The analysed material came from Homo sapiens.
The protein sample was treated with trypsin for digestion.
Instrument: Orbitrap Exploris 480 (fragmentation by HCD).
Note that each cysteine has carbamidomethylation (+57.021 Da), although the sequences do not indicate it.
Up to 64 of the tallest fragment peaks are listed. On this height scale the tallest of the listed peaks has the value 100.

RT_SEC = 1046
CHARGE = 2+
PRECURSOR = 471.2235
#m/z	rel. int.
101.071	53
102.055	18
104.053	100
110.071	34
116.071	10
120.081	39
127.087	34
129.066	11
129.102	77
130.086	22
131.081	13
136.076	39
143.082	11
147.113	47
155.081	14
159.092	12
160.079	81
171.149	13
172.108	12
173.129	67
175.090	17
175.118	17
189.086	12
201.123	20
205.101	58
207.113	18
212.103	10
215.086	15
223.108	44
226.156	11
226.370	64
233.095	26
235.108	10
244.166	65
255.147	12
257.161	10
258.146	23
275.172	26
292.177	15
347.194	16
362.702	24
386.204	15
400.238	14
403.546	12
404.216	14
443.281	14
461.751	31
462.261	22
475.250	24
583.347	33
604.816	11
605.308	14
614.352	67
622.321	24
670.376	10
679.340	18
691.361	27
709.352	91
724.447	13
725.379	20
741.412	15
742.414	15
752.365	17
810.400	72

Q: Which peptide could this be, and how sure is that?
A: MTSFAEQK, 0.99

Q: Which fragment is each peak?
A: 101.07 imm Q | 102.06 imm E | 104.05 imm M | 120.08 imm F | 129.10 y1-H2O | 130.09 y1-NH3 | 147.11 y1 | 205.10 a2 | 215.09 b2-H2O | 233.10 b2 | 257.16 y2-H2O | 258.15 y2-NH3 | 275.17 y2 | 386.20 y3-H2O | 404.22 y3 | 475.25 y4 | 622.32 y5 | 709.35 y6 | 810.40 y7

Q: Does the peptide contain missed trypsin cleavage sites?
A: It has none.

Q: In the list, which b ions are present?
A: b2.